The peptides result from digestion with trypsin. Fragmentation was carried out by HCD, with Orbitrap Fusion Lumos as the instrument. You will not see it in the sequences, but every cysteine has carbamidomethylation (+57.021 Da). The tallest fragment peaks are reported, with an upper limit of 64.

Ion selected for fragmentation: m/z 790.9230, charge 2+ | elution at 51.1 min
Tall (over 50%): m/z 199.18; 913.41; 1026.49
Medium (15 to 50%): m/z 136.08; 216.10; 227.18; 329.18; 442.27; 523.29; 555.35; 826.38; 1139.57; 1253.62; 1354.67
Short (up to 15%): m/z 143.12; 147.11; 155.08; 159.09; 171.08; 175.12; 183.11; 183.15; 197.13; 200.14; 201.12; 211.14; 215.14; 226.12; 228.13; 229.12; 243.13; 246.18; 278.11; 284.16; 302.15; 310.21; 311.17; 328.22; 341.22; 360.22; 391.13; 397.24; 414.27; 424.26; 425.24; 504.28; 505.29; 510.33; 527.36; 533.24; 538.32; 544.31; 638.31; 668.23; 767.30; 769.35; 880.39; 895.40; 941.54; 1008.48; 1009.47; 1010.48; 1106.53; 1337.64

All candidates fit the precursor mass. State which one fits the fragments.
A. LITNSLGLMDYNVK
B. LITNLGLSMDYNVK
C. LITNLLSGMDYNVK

LITNLLSGMDYNVK, listed as C. How many b and y ions match? 12 for A, 14 for B and 16 for C.

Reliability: confident, 99%
Explained peaks:
  136.08 imm(Y)
  147.11 y1
  183.11 internal-LS-H2O
  197.13 internal-IT-H2O
  199.18 a2
  200.14 internal-NL-CO
  201.12 internal-LS
  215.14 internal-IT
  216.10 internal-TN
  227.18 b2
  228.13 internal-NL
  246.18 y2
  278.11 internal-YN
  310.21 b3-H2O
  311.17 internal-ITN-H2O
  328.22 b3
  329.18 internal-ITN
  341.22 internal-NLL
  360.22 y3
  391.13 internal-SGMD
  414.27 a4
  424.26 b4-H2O
  425.24 b4-NH3
  442.27 b4
  523.29 y4
  527.36 a5
  538.32 b5-NH3
  555.35 b5
  638.31 y5
  769.35 y6
  826.38 y7
  895.40 y8-H2O
  913.41 y8
  1008.48 y9-H2O
  1009.47 y9-NH3
  1010.48 y9-NH3 iso1
  1026.49 y9
  1139.57 y10
  1253.62 y11
  1337.64 y12-NH3
  1354.67 y12